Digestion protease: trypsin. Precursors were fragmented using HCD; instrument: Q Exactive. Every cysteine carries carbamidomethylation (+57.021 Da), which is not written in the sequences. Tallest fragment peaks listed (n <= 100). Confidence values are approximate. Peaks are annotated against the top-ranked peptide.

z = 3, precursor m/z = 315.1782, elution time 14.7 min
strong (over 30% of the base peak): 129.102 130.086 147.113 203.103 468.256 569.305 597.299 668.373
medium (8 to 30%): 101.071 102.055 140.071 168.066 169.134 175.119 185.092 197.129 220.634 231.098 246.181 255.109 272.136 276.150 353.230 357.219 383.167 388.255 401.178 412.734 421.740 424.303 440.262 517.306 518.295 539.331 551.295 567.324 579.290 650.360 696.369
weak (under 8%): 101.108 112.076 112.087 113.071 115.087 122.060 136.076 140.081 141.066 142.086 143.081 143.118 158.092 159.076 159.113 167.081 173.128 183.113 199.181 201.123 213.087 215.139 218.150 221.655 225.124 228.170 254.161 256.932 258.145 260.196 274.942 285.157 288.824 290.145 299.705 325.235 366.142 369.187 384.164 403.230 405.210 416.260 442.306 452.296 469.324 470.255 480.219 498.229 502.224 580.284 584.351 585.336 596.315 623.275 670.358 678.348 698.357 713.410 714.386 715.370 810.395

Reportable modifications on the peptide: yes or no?
No reportable modification.

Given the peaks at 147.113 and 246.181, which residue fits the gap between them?
The gap amounts to 99.068; the matching residue is valine (V) at residue mass 99.068.

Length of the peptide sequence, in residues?
The peptide has 8 residues.

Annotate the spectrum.
147.11 (y1+ +K) | 246.18 (y2+ +V) | 173.13 (y3++ +V) | 442.31 (y4+ +P) | 221.66 (y4++) | 299.71 (y5++ +R) | 357.22 (y6++ +D) | 421.74 (y7++ +E) | 231.10 (b2+ +TE) | 502.22 (b4+ +DR) | 129.10 (y1-H2O+) | 130.09 (y1-NH3+) | 228.17 (y2-H2O+) | 412.73 (y7-H2O++) | 213.09 (b2-H2O+) | 203.10 (a2+) | 353.23 (internal RPV) | 369.19 (internal DRP) | 383.17 (internal EDR-H2O) | 401.18 (internal EDR) | 452.30 (internal RPVV) | 468.26 (internal DRPV) | 498.23 (internal EDRP) | 101.11 (Imm-K) | 102.06 (Imm-E) | 112.09 (Imm-R-NH3)

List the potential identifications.
1. TEDRPVVK: 0.99

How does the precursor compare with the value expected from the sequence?
Computed m/z 315.1784, giving -0.7 ppm error.

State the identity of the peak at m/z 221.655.
At m/z 221.655 the ion is y4++, which denotes the last 4 residues (PVVK), charge 2+.

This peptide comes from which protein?
Uncharacterized protein (D9Q98_000906, A0A9D4TZ97), residues 117 to 124 (other genes whose proteins hold it: 10).

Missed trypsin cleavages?
No site was missed.